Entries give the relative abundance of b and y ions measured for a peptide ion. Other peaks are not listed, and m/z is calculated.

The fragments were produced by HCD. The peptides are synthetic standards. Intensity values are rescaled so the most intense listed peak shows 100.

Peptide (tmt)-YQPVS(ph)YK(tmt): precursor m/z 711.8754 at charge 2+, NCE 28
376.2757 33 y(1)+
393.2336 41 b(1)+
521.2921 100 b(2)+
539.3391 38 y(2)+
618.3448 25 b(3)+
717.4133 13 b(4)+
902.4586 14 y(5)+

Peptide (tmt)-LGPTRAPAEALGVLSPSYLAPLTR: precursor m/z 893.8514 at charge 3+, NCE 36
175.1190 10 y(1)+
343.2543 10 b(1)+
377.7423 8 b(5)++
400.2757 4 b(2)+
413.2608 3 b(6)++
486.3035 19 y(4)+
497.3058 3 b(8)++
509.2900 10 y(9)++
552.8060 3 y(10)++
557.3406 16 y(5)+
561.8271 25 b(9)++
597.3456 25 b(10)++
598.3762 1 b(4)+
653.8876 26 b(11)++
670.4246 13 y(6)+
682.3984 100 b(12)++
731.9326 79 b(13)++
754.4773 2 b(5)+
788.4746 45 b(14)++
825.5144 1 b(6)+
831.9907 40 b(15)++
833.4880 12 y(7)+
879.4935 2 y(17)++
920.5200 16 y(8)+
924.0330 7 b(17)++
993.6043 1 b(8)+
1005.5647 5 b(18)++
1017.5728 78 y(9)+
1062.1067 5 b(19)++
1097.6252 5 b(20)++
1104.6047 56 y(10)+
1122.6469 6 b(9)+
1140.6392 4 y(22)++
1169.1499 16 y(23)++
1193.6840 6 b(10)+
1217.6888 36 y(11)+
1253.2175 3 b(23)++
1306.7681 5 b(11)+
1316.7573 5 y(12)+
1363.7896 12 b(12)+
1373.7787 17 y(13)+
1462.8579 8 b(13)+
1486.8628 3 y(14)+
1557.8999 4 y(15)+
1575.9420 4 b(14)+
1662.9740 4 b(15)+
1855.0323 2 y(18)+

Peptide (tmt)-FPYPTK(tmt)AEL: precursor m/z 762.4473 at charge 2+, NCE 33
377.2386 100 b(1)+
444.2736 8 y(6)++
474.2914 4 b(2)+
525.8053 1 y(7)++
574.3317 8 y(8)++
596.8602 9 b(6)++
632.3787 10 b(7)++
637.3547 14 b(3)+
689.4395 4 y(4)+
696.9000 23 b(8)++
734.4075 1 b(4)+
790.4872 2 y(5)+
835.4551 1 b(5)+
887.5400 34 y(6)+
1050.6033 4 y(7)+
1147.6560 58 y(8)+

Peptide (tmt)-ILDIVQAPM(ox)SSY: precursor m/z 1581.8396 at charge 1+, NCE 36
343.2543 14 b(1)+
456.3383 9 b(2)+
571.3653 100 b(3)+
600.2334 3 y(5)+
684.4493 40 b(4)+
783.5178 30 b(5)+
911.5764 28 b(6)+
982.6135 8 b(7)+

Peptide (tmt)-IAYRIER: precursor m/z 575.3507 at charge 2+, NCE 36
175.1190 100 y(1)+
304.1616 3 y(2)+
343.2543 19 b(1)+
367.2315 16 b(4)++
404.2272 2 y(6)++
414.2914 13 b(2)+
417.2456 5 y(3)+
423.7736 5 b(5)++
488.2949 35 b(6)++
577.3547 8 b(3)+
733.4558 9 b(4)+
736.4100 3 y(5)+
807.4471 13 y(6)+
846.5399 3 b(5)+
975.5825 62 b(6)+

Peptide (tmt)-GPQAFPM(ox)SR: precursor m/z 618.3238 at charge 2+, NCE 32
175.1190 26 y(1)+
262.1510 12 y(2)+
287.1917 38 b(1)+
384.2444 2 b(2)+
475.2317 5 y(8)++
506.2391 8 y(4)+
512.3030 16 b(3)+
583.3401 47 b(4)+
653.3076 4 y(5)+
724.3447 6 y(6)+
730.4086 100 b(5)+
827.4613 7 b(6)+
949.4560 12 y(8)+
974.4967 7 b(7)+
1061.5287 6 b(8)+

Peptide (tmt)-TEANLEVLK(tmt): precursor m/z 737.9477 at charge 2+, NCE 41
331.2179 44 b(1)+
376.2757 85 y(1)+
460.2605 86 b(2)+
489.3598 54 y(2)+
531.2976 45 b(3)+
588.4282 33 y(3)+
645.3405 100 b(4)+
717.4708 20 y(4)+
758.4246 42 b(5)+
830.5549 9 y(5)+
887.4672 78 b(6)+
944.5978 6 y(6)+
986.5356 20 b(7)+
1015.6349 6 y(7)+
1099.6196 6 b(8)+
1144.6775 3 y(8)+

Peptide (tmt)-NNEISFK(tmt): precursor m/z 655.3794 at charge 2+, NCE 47
344.2131 55 b(1)+
376.2757 53 y(1)+
458.2561 43 b(2)+
523.3442 23 y(2)+
587.2986 100 b(3)+
610.3762 37 y(3)+
700.3827 30 b(4)+
723.4603 14 y(4)+
787.4147 18 b(5)+

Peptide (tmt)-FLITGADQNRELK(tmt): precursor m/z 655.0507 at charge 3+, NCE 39
376.2757 37 y(1)+
377.2386 48 b(1)+
387.7554 3 y(4)++
444.7769 4 y(5)++
489.3598 25 y(2)+
490.3227 46 b(2)+
508.8062 100 y(6)++
566.3196 3 y(7)++
601.8382 2 y(8)++
603.4067 30 b(3)+
618.4024 19 y(3)+
630.3489 9 y(9)++
673.3749 5 b(10)++
680.8727 17 y(10)++
704.4544 10 b(4)+
737.4148 17 y(11)++
761.4759 11 b(5)+
793.9568 20 y(12)++
832.5130 8 b(6)+
947.5400 21 b(7)+
1016.6050 2 y(6)+
1075.5985 2 b(8)+
1131.6320 1 y(7)+
1259.6906 3 y(9)+
1360.7382 4 y(10)+